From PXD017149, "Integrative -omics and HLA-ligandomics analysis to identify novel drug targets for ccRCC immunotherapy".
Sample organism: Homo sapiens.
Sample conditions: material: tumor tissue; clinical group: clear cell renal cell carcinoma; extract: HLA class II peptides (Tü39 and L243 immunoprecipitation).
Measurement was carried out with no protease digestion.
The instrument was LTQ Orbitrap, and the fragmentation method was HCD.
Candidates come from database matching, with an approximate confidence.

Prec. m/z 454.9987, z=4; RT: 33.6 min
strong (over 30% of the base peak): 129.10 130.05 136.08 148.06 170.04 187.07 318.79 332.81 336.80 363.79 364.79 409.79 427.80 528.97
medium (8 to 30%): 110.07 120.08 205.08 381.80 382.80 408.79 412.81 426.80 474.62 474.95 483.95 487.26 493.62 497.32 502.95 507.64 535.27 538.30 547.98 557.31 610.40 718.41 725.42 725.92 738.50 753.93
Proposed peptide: INRIIKVM[Oxidation]KHEAYGE
Match confidence: 0.90
Modifications: oxidation on M8 | Chemical formula: C80H133N23O23S | Calculated mass: 1815.9665 Da | Mass error: -0.5 ppm | Intensity explained: 37% | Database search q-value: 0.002 | Taxon: Homo sapiens | Observed mass: 1815.966 Da | Order not fixed by the main ion series: I1-I4, V7-A12
Peaks accounted for:
m/z 148.06: y1
m/z 205.08: y2
m/z 497.32: b4
m/z 610.40: b5
m/z 738.50: b6
m/z 725.42: b12++
m/z 483.95: b12+++
m/z 538.30: b13+++
m/z 557.31: b14+++
m/z 130.05: y1-H2O
m/z 187.07: y2-H2O
m/z 110.07: imm H
m/z 136.08: imm Y
m/z 725.92: b12++ isotope